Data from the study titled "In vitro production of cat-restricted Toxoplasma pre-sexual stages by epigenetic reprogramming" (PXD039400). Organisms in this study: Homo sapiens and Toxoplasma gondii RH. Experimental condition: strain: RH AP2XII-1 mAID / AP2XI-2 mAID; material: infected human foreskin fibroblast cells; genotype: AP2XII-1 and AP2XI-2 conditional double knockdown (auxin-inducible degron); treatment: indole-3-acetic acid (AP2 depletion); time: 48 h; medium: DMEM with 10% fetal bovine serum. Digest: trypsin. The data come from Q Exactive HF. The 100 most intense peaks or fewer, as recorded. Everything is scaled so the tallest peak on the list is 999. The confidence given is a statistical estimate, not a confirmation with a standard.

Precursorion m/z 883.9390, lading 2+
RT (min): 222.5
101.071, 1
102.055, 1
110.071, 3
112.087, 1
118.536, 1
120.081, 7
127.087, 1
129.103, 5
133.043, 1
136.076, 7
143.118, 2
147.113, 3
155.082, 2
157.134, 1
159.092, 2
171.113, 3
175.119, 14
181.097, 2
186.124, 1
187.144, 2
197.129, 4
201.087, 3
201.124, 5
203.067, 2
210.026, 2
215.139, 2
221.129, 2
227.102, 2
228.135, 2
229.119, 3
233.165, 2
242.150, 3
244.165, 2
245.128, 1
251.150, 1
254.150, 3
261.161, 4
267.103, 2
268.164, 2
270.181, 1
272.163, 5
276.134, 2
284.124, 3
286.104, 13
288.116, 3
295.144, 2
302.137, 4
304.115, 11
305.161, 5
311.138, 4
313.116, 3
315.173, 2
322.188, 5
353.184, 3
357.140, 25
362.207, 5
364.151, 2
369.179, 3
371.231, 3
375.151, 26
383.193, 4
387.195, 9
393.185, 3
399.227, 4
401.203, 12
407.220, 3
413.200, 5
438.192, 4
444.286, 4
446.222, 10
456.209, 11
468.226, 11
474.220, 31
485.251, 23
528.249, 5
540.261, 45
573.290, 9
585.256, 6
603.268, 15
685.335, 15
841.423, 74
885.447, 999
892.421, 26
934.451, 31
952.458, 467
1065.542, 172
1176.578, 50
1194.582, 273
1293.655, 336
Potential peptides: {"SDTAVVEIPSLDFSMR": 0.99}
Elemental formula: C76H123N19O27S
Calculated monoisotopic mass: 1765.8557 Da
Error: +4.4 ppm
Matched intensity: 54%
Bond coverage: 9 of 15
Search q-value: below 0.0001
Protein match: ZPR1 zinc finger domain-containing protein (BN1205_069930, A0A125YM21)
Organism: Toxoplasma gondii
Measured neutral mass: 1765.863 Da
Order taken from the database: S1-D2, P9-D12, F13-M15
Marked peaks: y1 at 175.119, y4 at 540.261, y8 at 952.458, y9 at 1065.542, y10 at 1194.582, y11 at 1293.655, b2 at 203.067, b3 at 304.115, b4 at 375.151, b5 at 474.220, b6 at 573.290, y8-H2O at 934.451, y10-H2O at 1176.578, b3-H2O at 286.104, b4-H2O at 357.140, b5-H2O at 456.209, a5 at 446.222, int AV-CO at 143.118, int AV at 171.113, int SL at 201.124, int VE at 229.119, int TAV-H2O at 254.150, int AVV at 270.181, int TAV at 272.163, int TAVV at 371.231, int AVVE at 399.227, Imm-E at 102.055, Imm-R-NH3 at 112.087, Imm-F at 120.081